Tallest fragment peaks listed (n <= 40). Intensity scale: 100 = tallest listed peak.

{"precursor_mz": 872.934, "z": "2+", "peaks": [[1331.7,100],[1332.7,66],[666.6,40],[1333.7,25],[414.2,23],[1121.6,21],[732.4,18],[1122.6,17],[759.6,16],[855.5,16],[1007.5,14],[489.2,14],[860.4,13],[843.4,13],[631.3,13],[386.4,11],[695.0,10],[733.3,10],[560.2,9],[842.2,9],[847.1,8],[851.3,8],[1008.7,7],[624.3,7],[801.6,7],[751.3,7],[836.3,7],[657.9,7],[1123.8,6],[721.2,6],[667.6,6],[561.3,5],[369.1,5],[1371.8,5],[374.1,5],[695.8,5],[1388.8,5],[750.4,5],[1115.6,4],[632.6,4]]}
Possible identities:
  GGLE[Carbamidomethyl]PINFQTAADQAR, moderate
  [Carbamidomethyl]-GGLEPINFQTAADQAR, very low
Positional isomers that this scan does not fully resolve.
Organism: Gallus gallus; Measured neutral mass: 1743.853 Da
Fragment matches, assuming the first:
mz,ion
1331.7,y12
1332.7,y12 isotope
666.6,y12++
414.2,b4
1121.6,y10
732.4,y7
1122.6,y10 isotope
759.6,y13++
1007.5,y9
489.2,y4
860.4,y8
843.4,y8-NH3
631.3,y6
733.3,y7 isotope
560.2,y5
624.3,b6
1371.8,b13
374.1,y3

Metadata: The analysed material came from Mus musculus. Sample conditions: material: bone marrow-derived macrophages; extract: antibody immunoprecipitate, in-gel trypsin/LysC digest. The protease used was trypsin. Instrument: Q Exactive. The fragment scans are low resolution (about ±0.5 m/z).